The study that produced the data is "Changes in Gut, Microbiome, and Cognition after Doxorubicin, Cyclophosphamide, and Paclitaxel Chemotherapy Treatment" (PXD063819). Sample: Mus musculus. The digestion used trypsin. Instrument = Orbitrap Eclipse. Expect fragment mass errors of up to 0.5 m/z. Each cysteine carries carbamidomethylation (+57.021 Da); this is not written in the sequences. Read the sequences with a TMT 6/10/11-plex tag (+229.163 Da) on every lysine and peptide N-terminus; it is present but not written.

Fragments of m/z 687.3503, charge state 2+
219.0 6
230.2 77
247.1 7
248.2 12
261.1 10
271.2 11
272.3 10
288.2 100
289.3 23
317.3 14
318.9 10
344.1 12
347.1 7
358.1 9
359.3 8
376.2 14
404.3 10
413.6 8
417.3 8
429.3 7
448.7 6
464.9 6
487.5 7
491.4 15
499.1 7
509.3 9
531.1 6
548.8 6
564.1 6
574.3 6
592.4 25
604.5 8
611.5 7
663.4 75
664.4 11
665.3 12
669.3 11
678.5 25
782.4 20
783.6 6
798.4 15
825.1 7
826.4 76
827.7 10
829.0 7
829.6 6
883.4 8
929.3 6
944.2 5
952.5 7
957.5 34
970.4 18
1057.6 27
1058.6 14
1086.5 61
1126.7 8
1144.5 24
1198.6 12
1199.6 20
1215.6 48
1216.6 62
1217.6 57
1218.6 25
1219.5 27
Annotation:
y2 +LR	288.2
y3 +E	417.3
y6 +AYM	782.4
y7 +T	883.4
y8 +S	970.4
y9 +S	1057.6
b1 +S	317.3
b2 +S	404.3
b3 +S	491.4
b4 +T	592.4
b5 +A	663.4
b6 +Y	826.4
b7 +M	957.5
b8 +E	1086.5
b9 +L	1199.6
y2-NH3	271.2
y8-H2O	952.5
b4-H2O	574.3
a2	376.2
a6	798.4
parent-H2O++	678.5
b5 M+1	664.4
y9 M+1	1058.6
Best hit: SSSTAYMELR
Conf.: confident
Runners-up: nothing close
PTMs: only the fixed ones | Precursor error: +0.1 ppm | Intensity explained: 50% | Bond coverage: 9 of 9 | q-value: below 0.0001 | Observed mass: 1372.686 Da